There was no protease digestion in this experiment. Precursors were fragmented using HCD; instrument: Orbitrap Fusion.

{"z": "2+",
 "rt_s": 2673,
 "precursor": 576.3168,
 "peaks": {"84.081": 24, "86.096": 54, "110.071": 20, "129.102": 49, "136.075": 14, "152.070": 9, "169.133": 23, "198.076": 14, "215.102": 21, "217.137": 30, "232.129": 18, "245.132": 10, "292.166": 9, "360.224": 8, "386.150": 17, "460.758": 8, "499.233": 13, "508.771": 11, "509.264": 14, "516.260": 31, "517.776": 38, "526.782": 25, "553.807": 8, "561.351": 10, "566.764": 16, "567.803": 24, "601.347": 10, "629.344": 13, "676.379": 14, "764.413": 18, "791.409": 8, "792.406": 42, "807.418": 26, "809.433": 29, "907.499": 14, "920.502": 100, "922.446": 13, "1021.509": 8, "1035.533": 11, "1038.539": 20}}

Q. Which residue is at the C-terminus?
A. V = valine.

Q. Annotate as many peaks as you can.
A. [(84.081, "Imm-K-17"), (86.096, "Imm-L/I"), (136.075, "Imm-Y"), (215.102, "y2-17"), (217.137, "a2"), (232.129, "y2"), (245.132, "b2"), (292.166, "internal YK"), (360.224, "y3"), (460.758, "b7(2+)"), (499.233, "b4-17"), (508.771, "b8-18(2+)"), (509.264, "b8-17(2+)"), (516.260, "b4"), (517.776, "b8(2+)"), (561.351, "internal RIYK"), (567.803, "precursor-17(2+)"), (601.347, "a5"), (629.344, "b5"), (764.413, "a6"), (792.406, "b6"), (907.499, "y7"), (920.502, "b7"), (1021.509, "y8-17"), (1038.539, "y8")]

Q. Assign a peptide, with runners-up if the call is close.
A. IMDRIYKNV (confidence 99%)

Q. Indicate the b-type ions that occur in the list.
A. b2, b4, b5, b6, b7 and b8.

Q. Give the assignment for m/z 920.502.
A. Ion: b7. m/z: 920.502. Corresponds to the first 7 residues (IMDRIYK), charge 1+.

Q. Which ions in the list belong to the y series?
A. y2, y3, y7 and y8.

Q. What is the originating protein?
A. Fatty acid CoA ligase Acsl3 (ACSL3, O95573), residues 386 to 394 (shared; other genes: 1).